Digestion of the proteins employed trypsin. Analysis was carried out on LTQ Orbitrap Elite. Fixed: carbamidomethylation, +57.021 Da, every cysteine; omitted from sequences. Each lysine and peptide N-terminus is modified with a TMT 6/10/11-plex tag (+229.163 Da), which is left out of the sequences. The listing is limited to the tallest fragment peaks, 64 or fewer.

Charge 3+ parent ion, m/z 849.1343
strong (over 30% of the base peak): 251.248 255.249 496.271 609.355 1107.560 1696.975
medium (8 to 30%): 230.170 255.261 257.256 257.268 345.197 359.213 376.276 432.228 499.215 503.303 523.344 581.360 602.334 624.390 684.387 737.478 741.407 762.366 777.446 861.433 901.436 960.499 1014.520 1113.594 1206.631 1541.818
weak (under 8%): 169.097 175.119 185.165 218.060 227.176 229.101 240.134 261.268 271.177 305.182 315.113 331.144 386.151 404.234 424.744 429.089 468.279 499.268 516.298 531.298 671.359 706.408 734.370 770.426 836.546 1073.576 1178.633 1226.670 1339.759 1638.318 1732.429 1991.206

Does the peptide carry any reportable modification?
Negative.

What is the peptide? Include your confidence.
EHIPAASGDVLIVLCGPAPMIR, 99%

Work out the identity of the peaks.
{"PA internal": 169.097, "y1+": 175.119, "CG internal": 218.060, "LI internal": 227.176, "PM internal": 229.101, "cleaved tag": 230.170, "PAA internal": 240.134, "y2-NH3+": 271.177, "b3++": 305.182, "CGP internal": 315.113, "LCG internal": 331.144, "b1+": 359.213, "CGPA internal": 386.151, "b6++": 424.744, "a2+": 468.279, "b2+": 496.271, "PAASGD internal": 499.215, "y4-NH3+": 499.268, "y4+": 516.298, "a3+": 581.360, "b3+": 609.355, "y6+": 684.387, "b4+": 706.408, "y7+": 741.407, "b5+": 777.446, "y8+": 901.436, "y19-NH3++": 960.499, "y9+": 1014.520, "b9+": 1107.560, "y10+": 1113.594, "a10+": 1178.633, "b10+": 1206.631, "y11+": 1226.670, "y12+": 1339.759}
Likely also present: DSVACVVLTFK [z=2] - y1+ 376.276, b2+ 432.228, y2+ 523.344, b3+ 531.298, b4+ 602.334, y3+ 624.390, y4+ 737.478, b5+ 762.366, y5+ 836.546, b6+ 861.433